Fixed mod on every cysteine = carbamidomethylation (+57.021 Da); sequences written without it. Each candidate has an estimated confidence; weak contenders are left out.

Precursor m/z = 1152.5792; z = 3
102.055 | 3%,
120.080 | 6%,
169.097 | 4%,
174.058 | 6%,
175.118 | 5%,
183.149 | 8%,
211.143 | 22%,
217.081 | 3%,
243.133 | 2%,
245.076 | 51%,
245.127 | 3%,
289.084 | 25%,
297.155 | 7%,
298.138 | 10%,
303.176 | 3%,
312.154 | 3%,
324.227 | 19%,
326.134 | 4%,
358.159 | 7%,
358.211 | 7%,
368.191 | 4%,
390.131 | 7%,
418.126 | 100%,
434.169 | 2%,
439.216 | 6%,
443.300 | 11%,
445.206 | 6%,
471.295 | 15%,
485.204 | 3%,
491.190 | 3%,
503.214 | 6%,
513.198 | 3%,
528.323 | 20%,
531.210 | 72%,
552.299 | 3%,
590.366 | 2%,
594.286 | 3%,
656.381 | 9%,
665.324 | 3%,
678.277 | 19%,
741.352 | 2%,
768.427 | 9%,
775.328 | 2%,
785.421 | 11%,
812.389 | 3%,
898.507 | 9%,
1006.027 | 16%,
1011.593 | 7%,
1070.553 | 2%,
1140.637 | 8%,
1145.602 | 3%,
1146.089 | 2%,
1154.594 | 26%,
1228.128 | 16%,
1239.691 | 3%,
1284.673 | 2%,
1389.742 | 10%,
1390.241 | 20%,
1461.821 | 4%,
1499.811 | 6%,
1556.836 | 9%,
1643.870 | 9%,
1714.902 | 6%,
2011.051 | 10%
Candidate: [Acetyl]-MDELFPLIFPAEPAQASGPYVEIIEQPKQR - fairly high, 90%
Elemental formula: C159H243N37O47S; Bonds covered: 24 of 29; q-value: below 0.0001; Taxon: Homo sapiens; Precursor neutral mass: 3454.716 Da; Order not shown by the fragments: P10-A11, P13-Q15, P19-Y20, P27-K28
Fragment matches:
ion	m/z
immonium E	102.055
immonium F	120.080
int PA	169.097
b(1)	174.058
y(1)	175.118
int PL-28	183.149
int PL	211.143
int DE-28	217.081
int EL	243.133
int DE	245.076
int FP	245.127
b(2)	289.084
int PAQ	297.155
int PAE	298.138
y(2)	303.176
int PLI	324.227
int DEL	358.159
int LFP	358.211
int PAQA	368.191
a(3)	390.131
b(3)	418.126
int FPAE	445.206
int LFPL	471.295
a(4)	503.214
b(4)-18	513.198
y(4)	528.323
b(4)	531.210
int PAEPAQ	594.286
y(5)	656.381
b(5)	678.277
b(6)	775.328
y(6)	785.421
y(7)	898.507
y(18)(2+)	1006.027
y(8)	1011.593
y(19)(2+)	1070.553
y(9)	1140.637
y(21)-17(2+)	1146.089
y(21)(2+)	1154.594
y(22)(2+)	1228.128
y(10)	1239.691
y(23)(2+)	1284.673
y(25)(2+)	1389.742
y(25)(2+) isotope	1390.241
y(12)	1499.811
y(13)	1556.836
y(14)	1643.870
y(15)	1714.902
y(18)	2011.051

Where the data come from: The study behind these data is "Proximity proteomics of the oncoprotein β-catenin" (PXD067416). Species: Homo sapiens. Recorded for this sample: strain: HEK293T; material: cells, streptavidin pull-down of biotinylated proteins; treatment: biotin; dose: 500 µM biotin; time: 3 h biotin labelling; medium: DMEM with 10% fetal bovine serum. Digestion of the proteins employed trypsin. Fragmentation was carried out by HCD, with LTQ Orbitrap Velos as the instrument.